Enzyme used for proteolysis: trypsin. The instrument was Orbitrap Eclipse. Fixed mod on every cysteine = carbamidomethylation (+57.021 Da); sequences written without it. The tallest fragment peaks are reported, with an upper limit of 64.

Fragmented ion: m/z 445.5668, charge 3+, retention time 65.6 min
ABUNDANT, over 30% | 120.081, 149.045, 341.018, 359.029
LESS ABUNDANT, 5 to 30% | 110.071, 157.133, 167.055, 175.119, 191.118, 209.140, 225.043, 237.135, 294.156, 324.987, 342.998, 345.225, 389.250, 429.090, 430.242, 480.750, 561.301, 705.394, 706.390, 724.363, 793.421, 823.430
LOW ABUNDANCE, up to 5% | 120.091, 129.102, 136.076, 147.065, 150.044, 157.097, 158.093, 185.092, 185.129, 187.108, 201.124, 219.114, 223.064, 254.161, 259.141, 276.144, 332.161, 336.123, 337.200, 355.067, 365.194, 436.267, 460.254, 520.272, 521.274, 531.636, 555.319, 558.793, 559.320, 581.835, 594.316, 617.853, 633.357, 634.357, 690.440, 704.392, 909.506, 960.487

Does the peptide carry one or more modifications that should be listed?
Modifications to report: none.

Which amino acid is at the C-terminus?
That is arginine (R).

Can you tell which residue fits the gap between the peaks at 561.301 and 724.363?
They sit 163.062 apart, and that matches tyrosine (Y) (residue mass 163.063).

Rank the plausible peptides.
FAGVHVYGDITR (confidence 99%)

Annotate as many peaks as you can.
mz,ion
175.119,y(1)
389.250,y(3)
561.301,y(5)
724.363,y(6)
823.430,y(7)
960.487,y(8)
480.750,y(8)++
558.793,y(10)++
594.316,y(11)++
219.114,b(2)
158.093,y(1)-NH3
259.141,y(2)-NH3
521.274,y(9)-H2O++
191.118,a(2)
294.156,GVH internal
365.194,AGVH internal
110.071,Imm-H
120.081,Imm-F
136.076,Imm-Y

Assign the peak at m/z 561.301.
m/z 561.301 corresponds to y(5), i.e. the last 5 residues (GDITR), charge 1+.

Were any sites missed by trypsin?
None present.

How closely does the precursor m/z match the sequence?
Calc. m/z 445.5666, error +0.5 ppm.